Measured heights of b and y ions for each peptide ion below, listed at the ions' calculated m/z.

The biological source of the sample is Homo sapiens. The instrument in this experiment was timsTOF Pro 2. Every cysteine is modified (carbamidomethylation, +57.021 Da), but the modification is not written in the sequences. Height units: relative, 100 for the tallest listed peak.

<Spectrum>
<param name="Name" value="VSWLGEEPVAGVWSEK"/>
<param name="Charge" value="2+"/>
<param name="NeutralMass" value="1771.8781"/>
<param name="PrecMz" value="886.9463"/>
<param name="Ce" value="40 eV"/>
<mass_to_charge>373.187 486.271 549.267 972.515 875.462 801.378 363.187 543.293 776.394 1400.706 648.335 672.335 1287.622 1230.600 1101.557 705.357 1068.536 898.430 1224.626 997.499</mass_to_charge>
<int>100 72 66 63 43 37 31 27 26 24 22 21 21 20 19 13 12 6 6 5</int>
<label>"b3" "b4" "y4" "y9" "y8" "b7" "y3" "b5" "y7" "y13" "y5" "b6" "y12" "y11" "y10" "y6" "b10" "b8" "b12" "b9"</label>
</Spectrum>

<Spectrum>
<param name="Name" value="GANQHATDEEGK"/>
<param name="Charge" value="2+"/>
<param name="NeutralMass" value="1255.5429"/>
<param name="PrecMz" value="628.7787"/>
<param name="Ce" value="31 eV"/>
<mass_to_charge>462.219 577.246 579.263 749.331 886.390 371.167 508.226</mass_to_charge>
<int>100 85 82 47 47 45 38</int>
<label>"y4" "y5" "b6" "y7" "y8" "b4" "b5"</label>
</Spectrum>

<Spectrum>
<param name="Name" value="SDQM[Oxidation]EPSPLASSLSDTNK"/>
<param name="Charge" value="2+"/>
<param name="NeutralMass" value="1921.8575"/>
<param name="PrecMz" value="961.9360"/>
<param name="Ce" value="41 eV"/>
<mass_to_charge>1072.462 478.160 607.203 564.262 764.378</mass_to_charge>
<int>100 89 58 29 22</int>
<label>"b10" "b4" "b5" "y5" "y7"</label>
</Spectrum>

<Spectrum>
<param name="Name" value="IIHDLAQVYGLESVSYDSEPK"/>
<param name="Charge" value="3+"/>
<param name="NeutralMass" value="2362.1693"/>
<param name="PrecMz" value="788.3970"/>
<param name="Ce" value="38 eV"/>
<mass_to_charge>445.758 850.904 825.362 396.224 890.509 364.234 555.801 791.441 575.267 592.345 720.380 738.330 786.875 479.261 924.431 676.864 1223.678 1053.573 373.208 663.382 460.240 1110.594 1011.463 1473.674 612.343 1253.590 244.166 1140.505</mass_to_charge>
<int>100 84 74 67 64 59 57 56 52 48 44 38 38 34 33 32 29 28 26 25 21 21 20 20 18 18 11 10</int>
<label>"b8^2" "y15^2" "y7" "b7^2" "b8" "b3" "b10^2" "b7" "y5" "b5" "b13^2" "y6" "y14^2" "b4" "y8" "b12^2" "b11" "b9" "y3" "b6" "y4" "b10" "y9" "y13" "b11^2" "y11" "y2" "y10"</label>
</Spectrum>

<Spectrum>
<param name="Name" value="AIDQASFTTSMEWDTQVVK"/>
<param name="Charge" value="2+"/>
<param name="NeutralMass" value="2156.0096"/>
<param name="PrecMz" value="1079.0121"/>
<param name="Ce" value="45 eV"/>
<mass_to_charge>1222.577 1571.741 428.214 300.155 586.283 834.399 499.251 246.181 1022.479 689.383 935.447 1004.505 733.352 345.250 574.356 875.462 473.308 1135.545 1323.625 1424.673</mass_to_charge>
<int>100 97 80 78 78 70 68 67 62 60 58 55 53 48 47 42 38 38 37 20</int>
<label>"y10" "y13" "b4" "b3" "b6" "b8" "b5" "y2" "b10" "y6" "b9" "y8" "b7" "y3" "y5" "y7" "y4" "y9" "y11" "y12"</label>
</Spectrum>

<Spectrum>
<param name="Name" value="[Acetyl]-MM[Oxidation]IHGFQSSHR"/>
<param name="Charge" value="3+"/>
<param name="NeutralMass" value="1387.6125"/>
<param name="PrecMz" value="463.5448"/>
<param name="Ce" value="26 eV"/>
<mass_to_charge>478.228 539.228 608.288 399.210 628.258 818.390 534.770 486.242 614.300 775.327</mass_to_charge>
<int>100 76 66 55 50 46 41 30 27 14</int>
<label>"y8^2" "b9^2" "y10^2" "y3" "b5" "y7" "y9^2" "y4" "y5" "b6"</label>
</Spectrum>

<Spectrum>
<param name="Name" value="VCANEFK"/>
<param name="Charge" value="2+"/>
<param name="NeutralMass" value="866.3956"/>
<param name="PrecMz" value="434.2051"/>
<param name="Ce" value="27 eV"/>
<mass_to_charge>768.334 608.304 537.267 294.181 574.229 423.224 260.106 445.186</mass_to_charge>
<int>100 52 44 33 30 22 17 14</int>
<label>"y6" "y5" "y4" "y2" "b5" "y3" "b2" "b4"</label>
</Spectrum>

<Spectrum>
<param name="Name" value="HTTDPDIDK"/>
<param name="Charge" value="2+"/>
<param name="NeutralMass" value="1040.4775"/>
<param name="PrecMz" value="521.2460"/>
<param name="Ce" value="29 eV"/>
<mass_to_charge>587.304 667.268 455.188 904.426 262.140 803.378 375.224 239.114 780.352 895.379 702.330 552.241 490.251</mass_to_charge>
<int>100 90 58 54 47 37 32 30 27 24 23 10 9</int>
<label>"y5" "b6" "b4" "y8" "y2" "y7" "y3" "b2" "b7" "b8" "y6" "b5" "y4"</label>
</Spectrum>

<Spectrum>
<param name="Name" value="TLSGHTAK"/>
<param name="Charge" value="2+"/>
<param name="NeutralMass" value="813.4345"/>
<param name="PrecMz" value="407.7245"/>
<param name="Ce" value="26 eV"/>
<mass_to_charge>600.310 456.257 713.394 513.278 496.251 215.139 597.299 668.336 319.198</mass_to_charge>
<int>100 31 27 21 15 9 9 9 8</int>
<label>"y6" "y4" "y7" "y5" "b5" "b2" "b6" "b7" "y3"</label>
</Spectrum>

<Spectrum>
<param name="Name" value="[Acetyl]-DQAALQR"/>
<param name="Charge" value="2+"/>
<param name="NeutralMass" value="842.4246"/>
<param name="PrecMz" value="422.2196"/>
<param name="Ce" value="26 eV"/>
<mass_to_charge>487.299 416.262 558.336 428.178 669.320 357.140 286.103 303.178</mass_to_charge>
<int>100 67 40 12 7 6 6 5</int>
<label>"y4" "y3" "y5" "b4" "b6" "b3" "b2" "y2"</label>
</Spectrum>